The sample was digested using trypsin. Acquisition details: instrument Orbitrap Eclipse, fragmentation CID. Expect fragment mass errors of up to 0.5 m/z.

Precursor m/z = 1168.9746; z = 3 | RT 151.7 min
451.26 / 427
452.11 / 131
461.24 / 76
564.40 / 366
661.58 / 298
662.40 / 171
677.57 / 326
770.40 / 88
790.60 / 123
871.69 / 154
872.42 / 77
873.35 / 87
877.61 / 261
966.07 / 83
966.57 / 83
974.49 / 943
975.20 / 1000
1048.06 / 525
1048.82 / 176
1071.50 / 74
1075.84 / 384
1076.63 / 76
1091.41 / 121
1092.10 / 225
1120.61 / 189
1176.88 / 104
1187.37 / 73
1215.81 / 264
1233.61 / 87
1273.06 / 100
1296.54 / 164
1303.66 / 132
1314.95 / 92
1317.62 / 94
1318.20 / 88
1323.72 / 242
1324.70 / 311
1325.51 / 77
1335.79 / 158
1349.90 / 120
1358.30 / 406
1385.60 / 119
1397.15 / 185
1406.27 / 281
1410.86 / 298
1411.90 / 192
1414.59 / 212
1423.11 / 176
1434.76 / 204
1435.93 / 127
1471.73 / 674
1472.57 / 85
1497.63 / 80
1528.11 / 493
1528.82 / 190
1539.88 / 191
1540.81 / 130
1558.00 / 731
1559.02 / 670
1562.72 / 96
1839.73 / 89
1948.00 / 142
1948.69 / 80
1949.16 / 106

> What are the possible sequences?
[+304.2071]-GVSLPLGFTFSFPC[+57.0215]QQNSLDQSILLK[+304.2071]
Confidence: confident

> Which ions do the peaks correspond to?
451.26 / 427 [y1]
452.11 / 131 [y1 M+1]
461.24 / 76 [b2]
564.40 / 366 [y2]
661.58 / 298 [b4]
662.40 / 171 [unassigned]
677.57 / 326 [y3]
770.40 / 88 [unassigned]
790.60 / 123 [y4]
871.69 / 154 [b6]
872.42 / 77 [unassigned]
873.35 / 87 [unassigned]
877.61 / 261 [y5]
966.07 / 83 [unassigned]
966.57 / 83 [unassigned]
974.49 / 943 [y14^2]
975.20 / 1000 [unassigned]
1048.06 / 525 [y15^2]
1048.82 / 176 [unassigned]
1071.50 / 74 [unassigned]
1075.84 / 384 [b8]
1076.63 / 76 [unassigned]
1091.41 / 121 [y16^2]
1092.10 / 225 [unassigned]
1120.61 / 189 [y7]
1176.88 / 104 [b9]
1187.37 / 73 [unassigned]
1215.81 / 264 [y18^2 or y8-H2O]
1233.61 / 87 [y8]
1273.06 / 100 [unassigned]
1296.54 / 164 [unassigned]
1303.66 / 132 [unassigned]
1314.95 / 92 [b21^2]
1317.62 / 94 [y20^2]
1318.20 / 88 [unassigned]
1323.72 / 242 [b10]
1324.70 / 311 [unassigned]
1325.51 / 77 [unassigned]
1335.79 / 158 [unassigned]
1349.90 / 120 [unassigned]
1358.30 / 406 [b22^2]
1385.60 / 119 [unassigned]
1397.15 / 185 [unassigned]
1406.27 / 281 [unassigned]
1410.86 / 298 [b11]
1411.90 / 192 [b11 M+1]
1414.59 / 212 [b23^2 or y22-NH3^2]
1423.11 / 176 [y22^2]
1434.76 / 204 [y10]
1435.93 / 127 [y10 M+1]
1471.73 / 674 [b24^2]
1472.57 / 85 [unassigned]
1497.63 / 80 [unassigned]
1528.11 / 493 [b25^2]
1528.82 / 190 [unassigned]
1539.88 / 191 [b12-H2O]
1540.81 / 130 [b12-H2O M+1]
1558.00 / 731 [b12]
1559.02 / 670 [b12 M+1]
1562.72 / 96 [y11]
1839.73 / 89 [unassigned]
1948.00 / 142 [y14]
1948.69 / 80 [unassigned]
1949.16 / 106 [unassigned]

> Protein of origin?
Hexokinase-2 (Hk2, O08528), residues 593 to 618.

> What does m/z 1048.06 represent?
The ion y15^2 gives the peak at m/z 1048.06; it corresponds to the last 15 residues (FPCQQNSLDQSILLK), charge 2+.

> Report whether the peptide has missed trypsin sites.
No missed sites.